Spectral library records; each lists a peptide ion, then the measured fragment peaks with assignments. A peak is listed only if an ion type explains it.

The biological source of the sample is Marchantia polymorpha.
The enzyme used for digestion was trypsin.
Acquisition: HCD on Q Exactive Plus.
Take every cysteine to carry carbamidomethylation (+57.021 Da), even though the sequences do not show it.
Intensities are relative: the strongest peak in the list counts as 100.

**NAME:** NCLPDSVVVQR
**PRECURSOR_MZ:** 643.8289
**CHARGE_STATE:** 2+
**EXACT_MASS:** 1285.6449
"MZ","relative abundance","label"
"133.043","1.2","immonium C(cam)"
"175.118","4.9","y1"
"213.086","1.2","PD internal"
"247.085","5.1","a2"
"258.053","5.4","b2-NH3"
"275.080","51.1","b2"
"303.177","2.6","y2"
"370.153","1.2","b3-H2O"
"371.136","2.5","b3-NH3"
"388.163","23.1","b3"
"402.244","3.6","y3"
"450.249","6.7","y8++"
"498.258","1.3","PDSVV internal"
"501.312","4.6","y4"
"506.792","1.5","y9++"
"600.379","1.6","y5"
"687.412","13.3","y6"
"802.437","4.2","y7"
"881.484","1.8","y8-H2O"
"882.464","1.8","y8-NH3"
"899.491","100.0","y8"
"1012.575","15.5","y9"
Estimated probability: 0.99

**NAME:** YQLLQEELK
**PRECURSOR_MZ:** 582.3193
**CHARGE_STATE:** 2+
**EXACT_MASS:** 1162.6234
"MZ","relative abundance","label"
"101.072","3.6","immonium Q"
"129.102","7.1","y1-H2O"
"130.086","4.6","y1-NH3"
"136.075","100.0","immonium Y"
"147.112","8.1","y1"
"199.180","2.5","LL-CO internal"
"214.155","1.9","QL-CO internal"
"227.175","1.7","LL internal"
"242.150","5.0","QL internal"
"260.197","7.3","y2"
"264.133","3.7","a2"
"275.102","15.1","b2-NH3"
"292.128","54.3","b2"
"355.233","3.5","QLL internal"
"371.228","3.0","y3-H2O"
"372.177","2.0","EEL internal"
"387.150","4.4","QEE internal"
"389.238","4.2","y3"
"405.213","8.7","b3"
"484.274","2.3","LLQE internal"
"491.781","8.1","y8-H2O++"
"518.283","9.4","y4"
"628.329","2.7","y5-H2O"
"646.339","14.0","y5"
"759.423","31.2","y6"
"872.506","70.8","y7"
"983.539","15.6","y8-NH3"
Estimated probability: 0.99

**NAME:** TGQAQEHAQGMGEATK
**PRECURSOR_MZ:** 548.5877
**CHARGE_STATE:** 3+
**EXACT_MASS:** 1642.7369
"MZ","relative abundance","label"
"101.071","54.6","immonium Q"
"110.072","11.8","immonium H"
"129.102","18.9","y1-H2O"
"130.086","11.6","y1-NH3"
"131.082","32.6","a2"
"141.066","6.0","b2-H2O"
"147.113","27.6","y1"
"159.077","57.5","b2"
"186.087","21.9","GQ internal"
"200.104","14.6","QA internal"
"248.161","21.8","y2"
"267.107","6.7","EH internal"
"269.124","7.9","b3-H2O"
"287.136","20.7","b3"
"319.197","21.5","y3"
"358.171","4.6","b4"
"466.203","4.7","AQEH internal"
"505.261","22.1","y5"
"515.244","27.4","y10++"
"542.913","5.6","precursor-NH3+++"
"570.757","11.1","y11-H2O++"
"579.761","16.1","y11++"
"634.786","15.8","y12-H2O++"
"635.282","24.1","y12-NH3++"
"636.301","9.7","y6"
"643.795","13.6","y12++"
"670.307","5.5","y13-H2O++"
"670.801","8.3","y13-NH3++"
"679.312","100.0","y13++"
"693.325","32.8","y7"
"734.331","13.2","b7-H2O"
"734.828","47.5","y14-NH3++"
"743.336","17.7","y14++"
"762.843","4.5","y15-H2O++"
"763.337","15.8","y15-NH3++"
"771.853","46.7","y15++"
"804.348","8.0","y8-NH3"
"821.393","11.9","y8"
"892.418","26.4","y9"
"1029.480","12.2","y10"
"1158.510","7.4","y11"
Estimated probability: 0.99